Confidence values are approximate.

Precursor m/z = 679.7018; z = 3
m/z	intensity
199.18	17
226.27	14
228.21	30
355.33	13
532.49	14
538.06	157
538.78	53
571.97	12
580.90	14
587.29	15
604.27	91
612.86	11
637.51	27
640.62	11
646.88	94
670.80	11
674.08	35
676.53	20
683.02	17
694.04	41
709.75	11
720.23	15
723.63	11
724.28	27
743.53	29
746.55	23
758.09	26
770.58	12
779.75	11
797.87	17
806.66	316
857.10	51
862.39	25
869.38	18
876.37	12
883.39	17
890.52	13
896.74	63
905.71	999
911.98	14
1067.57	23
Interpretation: VKPTPQLLSQSDRPMSPR
P(correct): 0.99
PTMs: none; Precursor mass error: -0.1 ppm; Protein match: Caskin-1 isoform X1 (CASKIN1, A0ABM5EZ74); Position in protein: 912-929; Species: Pogona vitticeps; Neutral mass: 2036.084 Da; Order taken from the database: L8-D12, R13-R18
Fragment assignments: y16++ at 905.71; y14++ at 806.66; b10-H2O++ or y14+++ at 538.06; y17+++ at 646.88; y16+++ at 604.27; y15++ at 857.10; y12++ at 694.04; b2+ at 228.21; y6+ at 743.53; y11++ at 637.51; y13++ at 758.09; b7-H2O+ at 746.55

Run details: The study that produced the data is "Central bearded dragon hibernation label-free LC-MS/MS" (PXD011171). The sample was taken from Pogona vitticeps. Proteins were proteolysed with trypsin. The mass spectrometer was Orbitrap Fusion Lumos. MS2 resolution: low (0.5 m/z tolerance).